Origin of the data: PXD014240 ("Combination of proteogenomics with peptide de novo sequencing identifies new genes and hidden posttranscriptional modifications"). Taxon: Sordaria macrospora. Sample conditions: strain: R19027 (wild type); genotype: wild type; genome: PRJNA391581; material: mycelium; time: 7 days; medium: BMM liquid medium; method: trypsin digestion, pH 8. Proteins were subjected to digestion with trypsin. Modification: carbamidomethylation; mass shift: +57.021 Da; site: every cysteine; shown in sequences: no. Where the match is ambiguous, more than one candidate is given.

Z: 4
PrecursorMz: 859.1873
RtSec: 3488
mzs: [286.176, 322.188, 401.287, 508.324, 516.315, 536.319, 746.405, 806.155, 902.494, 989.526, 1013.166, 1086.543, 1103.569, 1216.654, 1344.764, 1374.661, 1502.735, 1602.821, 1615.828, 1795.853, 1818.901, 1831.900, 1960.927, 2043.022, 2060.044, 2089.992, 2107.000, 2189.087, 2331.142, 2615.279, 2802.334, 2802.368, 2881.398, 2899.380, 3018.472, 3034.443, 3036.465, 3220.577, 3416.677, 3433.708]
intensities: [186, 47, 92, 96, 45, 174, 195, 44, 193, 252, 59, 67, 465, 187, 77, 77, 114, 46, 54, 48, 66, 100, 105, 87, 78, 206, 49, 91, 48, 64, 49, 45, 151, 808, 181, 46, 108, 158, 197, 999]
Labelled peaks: {"401.29": "y3", "516.32": "y4", "746.41": "y6", "902.49": "y8", "989.53": "y9", "1103.57": "y10", "1216.65": "y11", "1344.76": "y12", "1602.82": "y14", "1818.90": "y16", "2060.04": "y18", "2189.09": "y19", "2615.28": "y23", "286.18": "b3", "536.32": "b5", "1374.66": "b12", "1502.74": "b13", "1615.83": "b14", "1831.90": "b16", "1960.93": "b17", "2089.99": "b18", "2331.14": "b20", "1086.54": "y10-NH3", "2043.02": "y18-NH3", "2881.40": "y25-NH3", "3018.47": "y26-NH3", "508.32": "a5", "3433.71": "precursor", "322.19": "int. AIH"}
ID: TLAIHPWSTTHEQLTDEEKINSGVTEDLIR
Assignment confidence: confident, 99%
Molecular formula: C149H237N41O52 | Precursor error: +1.2 ppm | Share of listed intensity explained: 74% | Protein match: O-acetylhomoserine aminocarboxypropyltransferase (SMACR_02379, A0A8S8ZSU4) | Residues the ladder does not order: T1-A3, I4-H5, P6-W7, S8-H11, T15-D16, G23-V24, T25-E26, L28-R30